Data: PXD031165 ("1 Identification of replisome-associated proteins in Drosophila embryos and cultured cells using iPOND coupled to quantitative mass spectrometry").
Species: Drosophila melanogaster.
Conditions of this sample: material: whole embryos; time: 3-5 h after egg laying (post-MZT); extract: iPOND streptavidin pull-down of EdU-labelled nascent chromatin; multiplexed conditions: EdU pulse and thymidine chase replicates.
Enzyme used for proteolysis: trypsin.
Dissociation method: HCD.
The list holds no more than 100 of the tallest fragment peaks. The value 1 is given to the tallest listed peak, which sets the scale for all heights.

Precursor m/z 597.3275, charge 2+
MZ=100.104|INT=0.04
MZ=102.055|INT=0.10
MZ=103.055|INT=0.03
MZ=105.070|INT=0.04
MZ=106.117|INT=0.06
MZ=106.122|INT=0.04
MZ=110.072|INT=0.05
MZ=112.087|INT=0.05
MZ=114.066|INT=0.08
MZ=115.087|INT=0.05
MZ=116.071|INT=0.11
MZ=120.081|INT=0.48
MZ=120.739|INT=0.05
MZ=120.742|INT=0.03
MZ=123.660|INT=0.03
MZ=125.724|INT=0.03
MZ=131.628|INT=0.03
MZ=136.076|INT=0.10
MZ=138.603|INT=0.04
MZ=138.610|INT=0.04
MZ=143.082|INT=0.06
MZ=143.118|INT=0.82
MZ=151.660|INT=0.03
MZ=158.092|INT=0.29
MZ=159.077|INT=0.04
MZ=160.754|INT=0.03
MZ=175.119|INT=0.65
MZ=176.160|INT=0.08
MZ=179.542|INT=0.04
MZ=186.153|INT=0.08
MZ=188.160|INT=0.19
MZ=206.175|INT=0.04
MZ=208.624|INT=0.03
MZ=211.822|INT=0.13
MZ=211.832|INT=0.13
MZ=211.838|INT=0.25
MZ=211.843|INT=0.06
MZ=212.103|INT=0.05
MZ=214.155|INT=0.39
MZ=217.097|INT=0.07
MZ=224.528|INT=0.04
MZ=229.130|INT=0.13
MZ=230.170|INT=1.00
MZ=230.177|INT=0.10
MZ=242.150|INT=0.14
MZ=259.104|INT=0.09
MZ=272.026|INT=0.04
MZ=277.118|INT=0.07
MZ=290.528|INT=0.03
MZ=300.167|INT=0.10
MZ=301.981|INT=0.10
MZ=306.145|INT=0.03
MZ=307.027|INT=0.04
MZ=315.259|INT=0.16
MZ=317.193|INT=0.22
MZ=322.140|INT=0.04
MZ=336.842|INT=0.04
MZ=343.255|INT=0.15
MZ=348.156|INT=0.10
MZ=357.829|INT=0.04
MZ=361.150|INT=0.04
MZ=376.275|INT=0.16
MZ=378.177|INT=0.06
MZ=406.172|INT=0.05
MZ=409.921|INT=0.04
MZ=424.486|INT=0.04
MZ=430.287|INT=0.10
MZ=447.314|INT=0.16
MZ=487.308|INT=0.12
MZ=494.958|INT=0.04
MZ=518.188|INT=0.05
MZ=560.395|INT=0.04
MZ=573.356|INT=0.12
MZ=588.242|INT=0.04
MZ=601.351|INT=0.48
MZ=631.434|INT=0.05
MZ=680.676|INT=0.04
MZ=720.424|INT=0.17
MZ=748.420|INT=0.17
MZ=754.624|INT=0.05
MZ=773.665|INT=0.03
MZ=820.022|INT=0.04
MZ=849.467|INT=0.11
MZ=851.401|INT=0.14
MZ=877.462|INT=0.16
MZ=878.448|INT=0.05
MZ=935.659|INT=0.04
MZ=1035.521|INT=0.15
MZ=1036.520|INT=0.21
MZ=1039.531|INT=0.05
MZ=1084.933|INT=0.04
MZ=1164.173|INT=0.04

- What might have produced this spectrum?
  [+229.1629]-LSGNFEAAR (0.99)

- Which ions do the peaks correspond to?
  102.055 (E immonium); 112.087 (R-NH3 immonium); 120.081 (F immonium); 158.092 (y1-NH3); 175.119 (y1); 229.130 (y2-NH3); 230.170 (intact tag); 259.104 (internal SGN); 300.167 (y3-NH3); 315.259 (a1); 317.193 (y3); 343.255 (b1); 348.156 (internal FEA); 406.172 (internal SGNF); 430.287 (b2); 487.308 (b3); 573.356 (a4); 601.351 (b4); 720.424 (a5); 748.420 (b5); 849.467 (a6); 851.401 (y8); 877.462 (b6)

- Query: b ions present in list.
  b1, b2, b3, b4, b5 and b6.

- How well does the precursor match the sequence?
  The expected m/z is 597.3274, making the error +0.1 ppm.

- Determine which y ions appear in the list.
  y1, y3 and y8.